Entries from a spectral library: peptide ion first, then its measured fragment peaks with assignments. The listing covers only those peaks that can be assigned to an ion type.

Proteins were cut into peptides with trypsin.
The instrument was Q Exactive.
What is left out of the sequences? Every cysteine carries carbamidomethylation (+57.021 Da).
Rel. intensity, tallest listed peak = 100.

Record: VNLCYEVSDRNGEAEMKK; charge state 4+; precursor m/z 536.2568
    [101.108,3] [imm K]
    [102.056,24] [imm E]
    [104.054,10] [imm M]
    [129.103,100] [y1-H2O+]
    [130.087,14] [y1-NH3+]
    [133.043,9] [imm C(cam)]
    [136.076,46] [imm Y]
    [147.113,20] [y1+]
    [186.124,4] [a2+]
    [197.092,8] [b2-NH3+]
    [214.119,28] [b2+]
    [275.209,11] [y2+]
    [327.204,11] [b3+]
    [406.248,6] [y3+]
    [453.145,5] [internal CYE]
    [606.329,5] [y5+]
    [1246.568,3] [y11-H2O+]
    [1264.592,22] [y11+]
    [1363.665,14] [y12+]
    [1492.699,11] [y13+]
    [1655.766,8] [y14+]
    [1815.787,3] [y15+]
Confidence: high, 99%